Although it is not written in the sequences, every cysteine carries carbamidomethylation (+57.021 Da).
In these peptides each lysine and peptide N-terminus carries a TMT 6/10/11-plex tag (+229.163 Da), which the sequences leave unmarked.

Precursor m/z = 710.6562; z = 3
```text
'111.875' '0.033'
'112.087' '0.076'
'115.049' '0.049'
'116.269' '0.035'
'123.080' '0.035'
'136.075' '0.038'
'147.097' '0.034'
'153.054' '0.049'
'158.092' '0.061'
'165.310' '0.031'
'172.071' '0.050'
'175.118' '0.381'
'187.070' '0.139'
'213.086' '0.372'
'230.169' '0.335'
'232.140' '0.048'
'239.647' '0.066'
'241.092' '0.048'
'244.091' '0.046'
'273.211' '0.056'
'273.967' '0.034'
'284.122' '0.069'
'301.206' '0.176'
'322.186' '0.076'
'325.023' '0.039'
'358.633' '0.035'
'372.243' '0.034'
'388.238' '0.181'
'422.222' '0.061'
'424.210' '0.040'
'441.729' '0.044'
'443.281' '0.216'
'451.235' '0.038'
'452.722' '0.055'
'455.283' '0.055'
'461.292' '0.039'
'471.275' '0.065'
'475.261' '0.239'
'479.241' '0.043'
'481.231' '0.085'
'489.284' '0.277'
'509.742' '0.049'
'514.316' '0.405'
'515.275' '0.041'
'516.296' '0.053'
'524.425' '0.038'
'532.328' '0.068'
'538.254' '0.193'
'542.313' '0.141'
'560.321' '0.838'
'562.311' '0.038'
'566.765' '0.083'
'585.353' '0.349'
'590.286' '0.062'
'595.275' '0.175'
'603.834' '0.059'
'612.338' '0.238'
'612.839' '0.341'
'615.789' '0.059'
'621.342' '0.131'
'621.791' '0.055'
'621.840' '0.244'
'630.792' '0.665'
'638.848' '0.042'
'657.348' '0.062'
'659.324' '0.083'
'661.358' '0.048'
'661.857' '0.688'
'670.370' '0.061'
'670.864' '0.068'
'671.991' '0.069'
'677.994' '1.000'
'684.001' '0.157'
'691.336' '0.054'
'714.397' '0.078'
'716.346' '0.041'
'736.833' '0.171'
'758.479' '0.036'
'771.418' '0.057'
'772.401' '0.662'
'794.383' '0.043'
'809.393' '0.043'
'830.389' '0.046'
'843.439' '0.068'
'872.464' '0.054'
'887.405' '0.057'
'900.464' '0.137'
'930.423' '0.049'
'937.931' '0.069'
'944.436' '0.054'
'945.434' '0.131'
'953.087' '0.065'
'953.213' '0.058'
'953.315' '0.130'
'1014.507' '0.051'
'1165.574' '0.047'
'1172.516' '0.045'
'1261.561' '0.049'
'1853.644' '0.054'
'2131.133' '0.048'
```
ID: ASTAPDAGGGGGGGGGS[+79.9663]ERFR
How sure: high
Error: -1.1 ppm | Explained intensity: 55% | Bond coverage: 11 of 20 | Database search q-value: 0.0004 | Protein: Uncharacterized protein (CHLRE_04g228100v5, A8ITB6) | Species: Chlamydomonas reinhardtii | Neutral mass: 2128.947 Da | Stretches of unproven order: P5-D6, G11-E18
Peak annotations:
677.994	precursor-H3PO4+++
560.321	b4
630.792	y15-H3PO4++
772.401	b6
175.118	y1
213.086	PD internal
230.169	whole tag
489.284	b3
538.254	y12-H3PO4++
388.238	b2
301.206	b1
595.275	y14-H3PO4++
736.833	y17-H3PO4++
542.313	b4-H2O
187.070	DA internal
900.464	b8
481.231	y10-H3PO4++
566.765	y13-H3PO4++
322.186	y2
112.087	R-NH3 immonium
284.122	APD internal
843.439	b7
532.328	a4
239.647	y3++
471.275	b3-H2O
158.092	y1-NH3
273.211	a1
452.722	y9-H3PO4++
872.464	a8
1014.507	b10
172.071	GGG internal
509.742	y11-H3PO4++
115.049	GG internal
244.091	DAG internal
424.210	y8-H3PO4++
461.292	a3

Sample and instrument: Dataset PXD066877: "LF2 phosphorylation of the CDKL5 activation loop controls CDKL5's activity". This one is from Chlamydomonas reinhardtii. The digesting enzyme was trypsin. Acquired with HCD fragmentation.